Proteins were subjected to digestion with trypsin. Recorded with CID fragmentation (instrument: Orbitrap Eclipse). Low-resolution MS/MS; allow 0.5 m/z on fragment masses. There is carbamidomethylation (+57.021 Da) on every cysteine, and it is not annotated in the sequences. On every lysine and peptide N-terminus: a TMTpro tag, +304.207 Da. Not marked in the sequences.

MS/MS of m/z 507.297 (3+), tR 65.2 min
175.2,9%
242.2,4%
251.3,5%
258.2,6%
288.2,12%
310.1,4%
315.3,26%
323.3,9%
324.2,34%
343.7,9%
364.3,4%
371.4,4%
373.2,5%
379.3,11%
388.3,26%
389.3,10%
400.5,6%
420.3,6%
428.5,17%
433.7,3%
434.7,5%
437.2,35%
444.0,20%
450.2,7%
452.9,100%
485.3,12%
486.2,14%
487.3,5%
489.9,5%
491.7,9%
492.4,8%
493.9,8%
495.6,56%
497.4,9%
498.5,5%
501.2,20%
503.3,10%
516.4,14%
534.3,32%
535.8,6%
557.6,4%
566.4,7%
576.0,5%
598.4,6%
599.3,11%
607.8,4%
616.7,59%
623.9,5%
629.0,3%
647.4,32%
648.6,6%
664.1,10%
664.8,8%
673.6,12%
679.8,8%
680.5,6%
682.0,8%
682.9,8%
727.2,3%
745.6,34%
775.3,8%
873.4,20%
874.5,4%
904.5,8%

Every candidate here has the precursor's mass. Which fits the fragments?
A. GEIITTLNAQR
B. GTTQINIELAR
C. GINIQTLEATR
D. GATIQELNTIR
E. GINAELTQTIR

It's D: GATIQELNTIR. The matched b and y ions number 2 for A, 1 for B, 1 for C, 15 for D and 4 for E.

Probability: 99%
Peak identities:
- 452.9: b6²⁺
- 616.7: b9²⁺
- 437.2: y7²⁺
- 745.6: y6
- 324.2: b4²⁺
- 534.3: b3
- 647.4: b4
- 388.3: b5²⁺
- 444.0: b6-H2O²⁺
- 873.4: y7
- 516.4: b3-H2O
- 288.2: y2
- 673.6: b10²⁺
- 599.3: y5-NH3
- 379.3: b5-H2O²⁺
- 503.3: y4
- 175.2: y1
- 904.5: b6
- 493.9: y8²⁺
- 775.3: b5
- 566.4: b8²⁺
- 373.2: y6²⁺
- 874.5: y7 iso1